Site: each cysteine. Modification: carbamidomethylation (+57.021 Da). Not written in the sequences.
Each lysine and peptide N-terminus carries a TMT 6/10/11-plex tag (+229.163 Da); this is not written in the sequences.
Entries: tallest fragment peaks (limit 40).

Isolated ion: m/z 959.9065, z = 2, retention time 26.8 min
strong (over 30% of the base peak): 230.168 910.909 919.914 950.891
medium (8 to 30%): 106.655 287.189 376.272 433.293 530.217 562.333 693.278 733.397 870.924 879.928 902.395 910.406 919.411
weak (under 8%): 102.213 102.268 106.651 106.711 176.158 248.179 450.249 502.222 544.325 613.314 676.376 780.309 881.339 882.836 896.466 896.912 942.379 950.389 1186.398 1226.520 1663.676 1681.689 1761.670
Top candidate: GYY[+79.9663]SY[+79.9663]YGNEGK
ID confidence: low, 45%
Lower-ranked matches: GY[+79.9663]YSY[+79.9663]YGNEGK [low, 40%]
Localization is not certain.
Precursor neutral mass: 1917.798 Da
Assigned peaks (top candidate):
mz,ion
376.272,y1
433.293,y2
562.333,y3
676.376,y4
733.397,y5
896.466,y6
1226.520,y8
287.189,b1
450.249,b2
693.278,b3
780.309,b4
1186.398,b6
544.325,y3-H2O
910.909,precursor-H3PO4²⁺
950.891,precursor-H2O²⁺
230.168,intact tag

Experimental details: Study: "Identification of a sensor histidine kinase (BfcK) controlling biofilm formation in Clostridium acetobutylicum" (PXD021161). The analysed material came from Clostridium acetobutylicum. Recorded for this sample: medium: P2 fermentation medium. The protease used was trypsin. Acquisition details: instrument Q Exactive, fragmentation HCD.